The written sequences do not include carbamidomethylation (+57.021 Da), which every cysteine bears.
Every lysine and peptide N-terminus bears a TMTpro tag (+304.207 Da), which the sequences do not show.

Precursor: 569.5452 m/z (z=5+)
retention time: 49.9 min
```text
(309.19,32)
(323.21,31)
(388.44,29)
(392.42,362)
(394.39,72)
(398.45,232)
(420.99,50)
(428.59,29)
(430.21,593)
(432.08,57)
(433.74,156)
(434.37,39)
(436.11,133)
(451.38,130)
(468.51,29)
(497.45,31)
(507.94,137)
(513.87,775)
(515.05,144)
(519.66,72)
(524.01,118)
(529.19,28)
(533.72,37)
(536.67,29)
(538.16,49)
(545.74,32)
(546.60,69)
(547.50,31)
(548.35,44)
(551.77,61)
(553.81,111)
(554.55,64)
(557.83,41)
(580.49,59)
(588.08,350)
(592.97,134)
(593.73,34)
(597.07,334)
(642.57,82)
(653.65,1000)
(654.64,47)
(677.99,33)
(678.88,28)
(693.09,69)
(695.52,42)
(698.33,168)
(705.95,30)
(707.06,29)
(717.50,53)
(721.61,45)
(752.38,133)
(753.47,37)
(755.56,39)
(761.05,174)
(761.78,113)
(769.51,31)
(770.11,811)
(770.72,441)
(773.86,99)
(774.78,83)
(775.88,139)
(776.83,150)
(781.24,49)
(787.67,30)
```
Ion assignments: 433.74 = b2++, 451.38 = y1, 513.87 = y9+++, 580.49 = y2, 592.97 = y5++, 597.07 = b5++, 642.57 = y6++, 653.65 = b6++, 695.52 = y3, 698.33 = b11+++, 752.38 = y4, 753.47 = y4 iso1, 761.05 = y9-H2O++, 770.11 = y9++
Sequence: EKPQTLPSAVKGDEK (prob. 0.99)
Molecular formula: C102[13C]28H219N23[15N]8O37 | Calculated mass: 2842.6910 Da | Error: -0.5 ppm | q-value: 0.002 | Protein: Nuclear inhibitor of protein phosphatase 1 (PPP1R8, Q12972) | Measured neutral mass: 2842.690 Da | Order not fixed by the main ion series: E1-K2, P3-T5, P7-A9

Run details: In terms of species, the sample is from Homo sapiens. Experimental condition: strain: HEK293T; material: cell lysate, soluble fraction after heating; treatment: thermal gradient 42-62 °C (PISA). The peptides come from proteins digested with trypsin. MS/MS on Orbitrap Eclipse, fragmentation by CID. Fragments were measured at unit resolution, so match them within 0.5 m/z.